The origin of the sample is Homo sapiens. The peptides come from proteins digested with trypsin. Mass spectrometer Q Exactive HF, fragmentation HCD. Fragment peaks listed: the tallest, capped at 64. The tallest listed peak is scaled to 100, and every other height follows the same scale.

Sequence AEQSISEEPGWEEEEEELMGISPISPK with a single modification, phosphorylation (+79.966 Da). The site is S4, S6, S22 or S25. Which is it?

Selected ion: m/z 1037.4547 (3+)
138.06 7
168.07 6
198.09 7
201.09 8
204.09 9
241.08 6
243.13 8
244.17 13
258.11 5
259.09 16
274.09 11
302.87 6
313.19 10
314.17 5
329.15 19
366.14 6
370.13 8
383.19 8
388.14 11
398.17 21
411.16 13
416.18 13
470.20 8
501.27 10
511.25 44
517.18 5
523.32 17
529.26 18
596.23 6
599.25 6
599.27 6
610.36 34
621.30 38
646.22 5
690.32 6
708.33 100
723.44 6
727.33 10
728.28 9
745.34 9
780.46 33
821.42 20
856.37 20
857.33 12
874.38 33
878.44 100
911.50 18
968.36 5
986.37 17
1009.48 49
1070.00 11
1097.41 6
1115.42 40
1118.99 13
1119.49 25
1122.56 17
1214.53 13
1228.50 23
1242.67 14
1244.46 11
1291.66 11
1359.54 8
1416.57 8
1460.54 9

Modification site S25, peptide AEQSISEEPGWEEEEEELMGISPIS(ph)PK. Ion(s) y3 at 411.16 and y5 at 621.30: match for S25, no match for S22. With the modification on S25 there is a fit to y6 at 708.33, y8 at 878.44 and y9 at 1009.48; with it on S6 there is not. y6 at 708.33, y8 at 878.44 and y9 at 1009.48 can be explained by S25 but not by S4.

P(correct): 99%
Matched peaks:
ion	m/z
y2	244.17
y3	411.16
y5	621.30
y6	708.33
y7	821.42
y8	878.44
y9	1009.48
y10	1122.56
y19^2	1118.99
b2	201.09
b3	329.15
b4	416.18
b5	529.26
b7	745.34
b8	874.38
b11	1214.53
y3-H3PO4	313.19
y5-H3PO4	523.32
y6-H3PO4	610.36
y6-H2O	690.32
y7-H3PO4	723.44
y8-H3PO4	780.46
y9-H3PO4	911.50
y19-H3PO4^2	1070.00
b4-H2O	398.17
b5-H2O	511.25
b6-NH3	599.27
b7-H2O	727.33
b8-H2O	856.37
a5	501.27
internal EE-H2O	241.08
internal EL	243.13
internal EQ	258.11
internal EE	259.09
internal EEE-H2O	370.13
internal EEE	388.14
internal EPGW	470.20
internal EEEE	517.18
internal PGWEE	599.25
internal PGWEEE	728.28
y19^2 isotope	1119.49